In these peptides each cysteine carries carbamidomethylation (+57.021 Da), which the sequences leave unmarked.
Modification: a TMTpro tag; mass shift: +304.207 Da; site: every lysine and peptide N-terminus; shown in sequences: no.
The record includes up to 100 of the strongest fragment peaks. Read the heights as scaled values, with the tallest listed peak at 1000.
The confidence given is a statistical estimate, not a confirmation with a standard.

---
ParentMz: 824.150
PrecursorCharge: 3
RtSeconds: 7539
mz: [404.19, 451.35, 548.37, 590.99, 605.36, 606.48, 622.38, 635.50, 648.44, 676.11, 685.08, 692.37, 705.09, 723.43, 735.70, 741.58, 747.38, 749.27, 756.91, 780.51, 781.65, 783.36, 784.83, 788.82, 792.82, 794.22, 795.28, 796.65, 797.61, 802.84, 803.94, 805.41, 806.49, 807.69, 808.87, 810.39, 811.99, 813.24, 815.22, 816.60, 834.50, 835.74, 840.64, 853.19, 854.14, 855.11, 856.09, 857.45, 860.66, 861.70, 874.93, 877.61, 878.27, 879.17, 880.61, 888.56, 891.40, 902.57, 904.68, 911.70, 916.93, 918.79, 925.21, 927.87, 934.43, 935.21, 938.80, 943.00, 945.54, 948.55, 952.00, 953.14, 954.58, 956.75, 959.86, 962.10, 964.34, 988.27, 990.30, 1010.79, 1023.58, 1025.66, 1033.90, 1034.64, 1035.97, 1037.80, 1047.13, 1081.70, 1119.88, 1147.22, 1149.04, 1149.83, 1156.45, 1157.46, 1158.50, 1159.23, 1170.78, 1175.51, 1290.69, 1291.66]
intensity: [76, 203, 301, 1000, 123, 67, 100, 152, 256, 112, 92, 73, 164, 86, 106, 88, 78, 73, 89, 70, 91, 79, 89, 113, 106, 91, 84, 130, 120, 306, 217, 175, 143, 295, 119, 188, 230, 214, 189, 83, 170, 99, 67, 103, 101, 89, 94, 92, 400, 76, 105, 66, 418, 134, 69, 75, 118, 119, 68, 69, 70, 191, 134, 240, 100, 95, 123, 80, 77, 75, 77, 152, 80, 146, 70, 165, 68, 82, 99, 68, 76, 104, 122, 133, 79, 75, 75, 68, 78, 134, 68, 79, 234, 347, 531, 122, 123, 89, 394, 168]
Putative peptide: VSMPDVELN[+0.9840]LKSPK, 99%
Calculated mass: 2469.4334 Da | Protein's organism: Homo sapiens | Precursor neutral mass: 2469.428 Da | Stretches of unproven order: S2-M3, P4-D5, V6-E7, L10-K11
Peak assignments: 451.35 (y1+), 548.37 (y2+), 635.50 (y3+), 590.99 (y5++), 648.44 (y6++), 705.09 (y7++), 925.21 (y11++), 404.19 (b1+), 622.38 (b3+), 834.50 (b5+), 1290.69 (b9+), 918.79 (b11++), 962.10 (b12++), 1010.79 (b13++), 1291.66 (b9+ isotope)

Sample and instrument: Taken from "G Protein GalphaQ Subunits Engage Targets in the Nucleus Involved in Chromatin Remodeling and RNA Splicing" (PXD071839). The sample is from Homo sapiens. Recorded for this sample: strain: HEK293A; material: cells; extract: streptavidin pulldown of biotinylated proteins; multiplexed conditions: Galphaq(Q209L)-TurboID, Galphaq(wild type)-TurboID, TurboID-CaaX control. Digestion: trypsin. Instrument: Orbitrap Fusion, CID. The fragment scans are low resolution (about ±0.5 m/z).